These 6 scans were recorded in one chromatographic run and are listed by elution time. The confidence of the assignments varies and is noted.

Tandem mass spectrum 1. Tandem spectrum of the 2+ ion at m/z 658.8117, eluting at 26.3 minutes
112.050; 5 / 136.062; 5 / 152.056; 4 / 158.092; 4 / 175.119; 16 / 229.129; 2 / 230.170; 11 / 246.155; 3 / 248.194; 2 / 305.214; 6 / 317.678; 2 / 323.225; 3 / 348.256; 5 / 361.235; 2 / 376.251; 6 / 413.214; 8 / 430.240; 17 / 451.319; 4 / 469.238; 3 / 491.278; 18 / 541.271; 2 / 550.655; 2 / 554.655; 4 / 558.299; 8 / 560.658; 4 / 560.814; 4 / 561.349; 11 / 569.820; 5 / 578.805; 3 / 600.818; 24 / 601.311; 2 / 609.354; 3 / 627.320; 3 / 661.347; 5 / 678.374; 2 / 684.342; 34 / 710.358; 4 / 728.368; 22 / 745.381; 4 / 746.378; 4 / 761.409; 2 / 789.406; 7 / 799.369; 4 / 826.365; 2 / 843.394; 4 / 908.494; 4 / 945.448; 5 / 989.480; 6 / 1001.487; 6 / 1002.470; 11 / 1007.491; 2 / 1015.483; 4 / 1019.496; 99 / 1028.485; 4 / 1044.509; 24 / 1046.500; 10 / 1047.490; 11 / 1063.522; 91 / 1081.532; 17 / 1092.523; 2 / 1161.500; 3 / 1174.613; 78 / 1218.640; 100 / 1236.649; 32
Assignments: 175.12 -> y1 | 246.16 -> y2 | 430.24 -> y4 | 558.30 -> y5 | 376.25 -> b1 | 491.28 -> b2 | 158.09 -> y1-NH3 | 229.13 -> y2-NH3 | 413.21 -> y4-NH3 | 541.27 -> y5-NH3 | 627.32 -> y6-H3PO4 | 728.37 -> y7-H3PO4 | 843.39 -> y8-H3PO4 | 661.35 -> b4-H3PO4 | 789.41 -> b5-H3PO4 | 348.26 -> a1 | 305.21 -> cleaved tag
Peptide: [TMTpro]-ADTS[Phospho]QPSAR
Confidence in the match: 0.85
Runners-up: [TMTpro]-ADT[Phospho]SQPSAR 0.15
Mass error: -0.4 ppm
Explained intensity: 17%
Protein match: Histone-lysine N-methyltransferase EHMT2 (Ehmt2, Q9Z148)

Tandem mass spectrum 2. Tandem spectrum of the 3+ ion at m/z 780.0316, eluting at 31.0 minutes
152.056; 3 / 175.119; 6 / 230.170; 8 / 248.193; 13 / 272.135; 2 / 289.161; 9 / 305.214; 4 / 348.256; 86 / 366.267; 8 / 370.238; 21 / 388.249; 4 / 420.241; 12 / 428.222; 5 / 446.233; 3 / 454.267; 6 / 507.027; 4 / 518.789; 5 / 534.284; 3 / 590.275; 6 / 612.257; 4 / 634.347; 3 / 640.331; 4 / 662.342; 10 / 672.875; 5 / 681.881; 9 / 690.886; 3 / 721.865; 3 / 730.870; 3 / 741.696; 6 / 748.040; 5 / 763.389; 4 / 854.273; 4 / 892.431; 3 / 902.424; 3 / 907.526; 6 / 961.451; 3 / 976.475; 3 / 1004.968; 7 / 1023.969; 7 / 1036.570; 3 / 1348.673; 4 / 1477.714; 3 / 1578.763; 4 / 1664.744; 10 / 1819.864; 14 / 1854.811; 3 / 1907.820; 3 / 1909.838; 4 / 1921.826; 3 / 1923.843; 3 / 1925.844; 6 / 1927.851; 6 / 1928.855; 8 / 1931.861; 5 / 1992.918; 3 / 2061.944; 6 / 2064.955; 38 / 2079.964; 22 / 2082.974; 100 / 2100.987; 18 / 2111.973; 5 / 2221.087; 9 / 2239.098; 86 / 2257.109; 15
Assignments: 175.12 -> y1 | 289.16 -> y2 | 907.53 -> y5 | 454.27 -> y5 2+ | 1036.57 -> y6 | 518.79 -> y6 2+ | 640.33 -> y8 2+ | 420.24 -> b1 | 534.28 -> b3 | 662.34 -> b4 | 763.39 -> b5 | 892.43 -> b6 | 272.14 -> y2-NH3 | 1348.67 -> y9-H3PO4 | 1477.71 -> y10-H3PO4 | 1578.76 -> y11-H3PO4 | 961.45 -> b7-H3PO4 | 976.48 -> b13-H3PO4 2+ | 634.35 -> a4 | 305.21 -> cleaved tag
Peptide: [TMTpro]-DGGQTES[Phospho]NEEGK[TMTpro]ENR
Confidence in the match: 0.90
Mass error: -0.1 ppm
Explained intensity: 14%
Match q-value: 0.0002

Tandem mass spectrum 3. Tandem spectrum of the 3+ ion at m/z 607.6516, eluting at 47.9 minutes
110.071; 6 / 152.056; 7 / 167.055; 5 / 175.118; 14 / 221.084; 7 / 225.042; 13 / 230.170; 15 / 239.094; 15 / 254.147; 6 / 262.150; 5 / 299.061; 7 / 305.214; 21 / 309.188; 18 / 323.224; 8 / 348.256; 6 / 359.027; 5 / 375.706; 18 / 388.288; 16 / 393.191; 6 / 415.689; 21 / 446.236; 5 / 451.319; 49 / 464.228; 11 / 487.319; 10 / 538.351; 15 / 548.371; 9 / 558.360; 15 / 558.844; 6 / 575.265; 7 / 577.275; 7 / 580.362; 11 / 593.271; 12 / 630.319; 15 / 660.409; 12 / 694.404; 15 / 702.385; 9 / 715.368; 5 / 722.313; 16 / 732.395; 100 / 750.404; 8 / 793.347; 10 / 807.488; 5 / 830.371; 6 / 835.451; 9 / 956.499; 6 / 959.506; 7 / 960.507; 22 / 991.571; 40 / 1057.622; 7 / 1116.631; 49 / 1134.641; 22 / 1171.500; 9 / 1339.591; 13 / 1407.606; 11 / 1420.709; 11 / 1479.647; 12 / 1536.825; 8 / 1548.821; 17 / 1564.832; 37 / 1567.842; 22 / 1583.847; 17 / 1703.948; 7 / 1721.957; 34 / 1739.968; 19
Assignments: 451.32 -> y1 | 580.36 -> y2 | 694.40 -> y3 | 807.49 -> y4 | 991.57 -> y6 | 830.37 -> b4 | 415.69 -> b4 2+ | 309.19 -> b3-H3PO4 2+ | 732.40 -> b4-H3PO4 | 305.21 -> cleaved tag
Peptide: [TMTpro]-RSS[Phospho]DPSLNEK[TMTpro]
Confidence in the match: 0.50
Runners-up: [TMTpro]-RS[Phospho]SDPSLNEK[TMTpro] 0.45
Protein match: Phosphatidylinositol-3,5-bisphosphate 3-phosphatase MTMR3 (Mtmr3, Q8K296)

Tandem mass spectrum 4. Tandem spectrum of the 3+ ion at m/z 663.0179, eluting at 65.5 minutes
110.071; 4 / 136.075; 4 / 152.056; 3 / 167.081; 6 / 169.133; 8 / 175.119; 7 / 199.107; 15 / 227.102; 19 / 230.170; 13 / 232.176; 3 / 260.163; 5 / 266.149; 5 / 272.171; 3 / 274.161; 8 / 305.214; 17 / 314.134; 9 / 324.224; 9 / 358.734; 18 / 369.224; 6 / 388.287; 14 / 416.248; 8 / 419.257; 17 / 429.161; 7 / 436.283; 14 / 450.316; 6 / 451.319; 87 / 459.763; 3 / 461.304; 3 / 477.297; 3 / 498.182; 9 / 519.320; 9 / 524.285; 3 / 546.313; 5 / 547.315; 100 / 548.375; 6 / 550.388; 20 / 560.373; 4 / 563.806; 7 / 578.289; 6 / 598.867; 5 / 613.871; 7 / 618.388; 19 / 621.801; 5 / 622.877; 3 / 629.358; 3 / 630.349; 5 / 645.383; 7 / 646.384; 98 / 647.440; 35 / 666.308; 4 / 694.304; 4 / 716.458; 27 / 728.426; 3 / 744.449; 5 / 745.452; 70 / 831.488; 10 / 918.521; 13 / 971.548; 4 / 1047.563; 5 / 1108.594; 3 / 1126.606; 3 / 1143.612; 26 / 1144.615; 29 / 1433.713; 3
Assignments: 451.32 -> y1 | 550.39 -> y2 | 647.44 -> y3 | 324.22 -> y3 2+ | 621.80 -> y8 2+ | 419.26 -> b1 | 547.32 -> b2 | 646.38 -> b3 | 745.45 -> b4 | 971.55 -> b6 | 716.46 -> y4-H3PO4 | 358.73 -> y4-H3PO4 2+ | 831.49 -> y5-H3PO4 | 416.25 -> y5-H3PO4 2+ | 918.52 -> y6-H3PO4 | 459.76 -> y6-H3PO4 2+ | 1047.56 -> y7-H3PO4 | 524.29 -> y7-H3PO4 2+ | 1144.62 -> y8-H3PO4 | 629.36 -> b3-NH3 | 728.43 -> b4-NH3 | 519.32 -> a2 | 618.39 -> a3 | 199.11 -> int(PE-CO) | 227.10 -> int(PE) | 314.13 -> int(PES) | 429.16 -> int(PESD) | 305.21 -> cleaved tag
Peptide: [TMTpro]-NQVVPESDS[Phospho]PVK[TMTpro]
Confidence in the match: 0.99
Mass error: -0.1 ppm
Explained intensity: 75%
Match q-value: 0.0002
Protein match: DNA ligase 1 (Lig1, P37913)

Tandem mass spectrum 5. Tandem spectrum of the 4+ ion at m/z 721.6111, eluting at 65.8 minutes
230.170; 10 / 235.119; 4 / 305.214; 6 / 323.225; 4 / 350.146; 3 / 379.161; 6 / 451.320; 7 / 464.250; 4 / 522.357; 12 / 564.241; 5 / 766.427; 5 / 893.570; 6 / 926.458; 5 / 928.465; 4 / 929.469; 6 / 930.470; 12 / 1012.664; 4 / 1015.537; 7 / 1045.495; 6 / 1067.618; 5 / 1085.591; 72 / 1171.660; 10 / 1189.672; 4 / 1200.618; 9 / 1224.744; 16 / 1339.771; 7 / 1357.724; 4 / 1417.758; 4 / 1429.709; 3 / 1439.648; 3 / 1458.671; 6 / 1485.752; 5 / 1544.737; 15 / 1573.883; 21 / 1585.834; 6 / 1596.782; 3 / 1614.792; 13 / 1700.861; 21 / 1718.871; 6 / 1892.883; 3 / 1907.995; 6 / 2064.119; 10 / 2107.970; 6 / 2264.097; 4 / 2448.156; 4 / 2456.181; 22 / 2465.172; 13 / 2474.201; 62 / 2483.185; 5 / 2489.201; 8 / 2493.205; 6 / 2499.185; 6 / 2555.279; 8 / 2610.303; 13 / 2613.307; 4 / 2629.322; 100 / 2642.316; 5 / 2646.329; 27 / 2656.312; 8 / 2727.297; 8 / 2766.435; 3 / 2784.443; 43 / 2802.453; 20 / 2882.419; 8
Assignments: 451.32 -> y1 | 522.36 -> y2 | 766.43 -> y4 | 1085.59 -> y6 | 1200.62 -> y7 | 1485.75 -> y10 | 1614.79 -> y11 | 1892.88 -> y13 | 1596.78 -> y11-H2O | 893.57 -> b3-H3PO4 | 1171.66 -> b5-H3PO4 | 1357.72 -> b7-H3PO4 | 1585.83 -> b9-H3PO4 | 1700.86 -> b10-H3PO4 | 2264.10 -> b14-H3PO4 | 564.24 -> int(DYRE) | 305.21 -> cleaved tag
Peptide: [TMTpro]-S[Phospho]K[TMTpro]SYDEGLDDYREDAK[TMTpro]
Confidence in the match: 0.50
Runners-up: [TMTpro]-SK[TMTpro]S[Phospho]YDEGLDDYREDAK[TMTpro] 0.45
Protein match: Rho GTPase-activating protein 21 (Arhgap21, Q6DFV3)

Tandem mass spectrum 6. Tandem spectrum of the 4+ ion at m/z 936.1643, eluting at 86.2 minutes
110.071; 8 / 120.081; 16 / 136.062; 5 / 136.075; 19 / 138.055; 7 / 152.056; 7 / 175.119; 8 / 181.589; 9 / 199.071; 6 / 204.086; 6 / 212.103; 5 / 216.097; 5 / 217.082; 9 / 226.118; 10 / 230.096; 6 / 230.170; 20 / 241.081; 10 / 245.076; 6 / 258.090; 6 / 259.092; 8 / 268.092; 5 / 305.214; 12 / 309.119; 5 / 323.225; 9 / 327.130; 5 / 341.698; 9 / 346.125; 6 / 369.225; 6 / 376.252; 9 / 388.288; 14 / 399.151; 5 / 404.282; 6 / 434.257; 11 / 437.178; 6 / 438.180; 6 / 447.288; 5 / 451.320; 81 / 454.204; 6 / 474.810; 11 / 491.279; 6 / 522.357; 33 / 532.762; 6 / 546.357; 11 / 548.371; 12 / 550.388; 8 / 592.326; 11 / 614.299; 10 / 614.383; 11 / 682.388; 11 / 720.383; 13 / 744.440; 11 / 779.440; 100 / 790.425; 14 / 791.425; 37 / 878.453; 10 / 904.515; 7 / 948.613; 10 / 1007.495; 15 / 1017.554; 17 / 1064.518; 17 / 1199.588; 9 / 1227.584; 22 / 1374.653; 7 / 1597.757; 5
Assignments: 451.32 -> y1 | 522.36 -> y2 | 682.39 -> y3 | 341.70 -> y3 2+ | 779.44 -> y4 | 434.26 -> b1 | 491.28 -> b2 | 592.33 -> b3 | 720.38 -> b4 | 791.43 -> b5 | 878.45 -> b6 | 1007.50 -> b7 | 1064.52 -> b8 | 1227.58 -> b9 | 1374.65 -> b10 | 1199.59 -> a9 | 199.07 -> int(SE-H2O) | 216.10 -> int(SQ) | 217.08 -> int(SE) | 230.10 -> int(PC[Carbamidomethyl]-CO) | 241.08 -> int(EE-H2O) | 258.09 -> int(PC[Carbamidomethyl]) | 259.09 -> int(EE) | 120.08 -> immonium F | 136.08 -> immonium Y | 305.21 -> cleaved tag
Peptide: [TMTpro]-EGTQASEGYFSQSQEEEFAQS[Phospho]EEPC[Carbamidomethyl]AK[TMTpro]
Confidence in the match: 0.35
Runners-up: [TMTpro]-EGTQASEGYFSQS[Phospho]QEEEFAQSEEPC[Carbamidomethyl]AK[TMTpro] 0.35; [TMTpro]-EGTQASEGYFS[Phospho]QSQEEEFAQSEEPC[Carbamidomethyl]AK[TMTpro] 0.25
Protein match: Drebrin (Dbn1, Q9QXS6)

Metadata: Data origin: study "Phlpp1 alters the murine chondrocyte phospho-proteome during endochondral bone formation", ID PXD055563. This one is from Mus musculus. The sample: material: chondrocytes; extract: phosphopeptide enriched (Fe-NTA); fraction: 04. Proteolytic enzyme: trypsin. MS used: Orbitrap Fusion Lumos.